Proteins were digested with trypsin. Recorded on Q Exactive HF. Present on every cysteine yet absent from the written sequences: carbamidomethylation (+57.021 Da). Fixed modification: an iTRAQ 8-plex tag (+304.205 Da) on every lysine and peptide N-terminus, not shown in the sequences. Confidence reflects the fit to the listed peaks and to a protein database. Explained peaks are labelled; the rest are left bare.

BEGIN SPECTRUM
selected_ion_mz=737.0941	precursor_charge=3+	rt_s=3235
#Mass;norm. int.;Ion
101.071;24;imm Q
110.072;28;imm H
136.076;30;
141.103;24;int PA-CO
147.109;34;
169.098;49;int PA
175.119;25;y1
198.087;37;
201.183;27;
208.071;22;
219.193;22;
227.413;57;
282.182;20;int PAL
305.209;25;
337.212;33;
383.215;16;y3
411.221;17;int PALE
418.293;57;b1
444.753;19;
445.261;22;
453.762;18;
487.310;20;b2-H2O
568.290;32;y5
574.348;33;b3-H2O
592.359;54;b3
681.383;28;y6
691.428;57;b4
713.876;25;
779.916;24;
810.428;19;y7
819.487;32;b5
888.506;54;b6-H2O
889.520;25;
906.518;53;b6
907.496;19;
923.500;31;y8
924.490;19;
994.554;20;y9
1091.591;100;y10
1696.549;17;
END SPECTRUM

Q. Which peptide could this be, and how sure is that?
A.
  ISSVQSIVPALEIANAHR	near certain, 99%

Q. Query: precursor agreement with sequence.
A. Theoretical m/z = 737.0917, thus error = +3.2 ppm.

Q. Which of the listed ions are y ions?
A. y1, y3, y5, y6, y7, y8, y9 and y10.

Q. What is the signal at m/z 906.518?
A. The peak at m/z 906.518 is assigned to b6, which represents the first 6 residues (ISSVQS), charge 1+.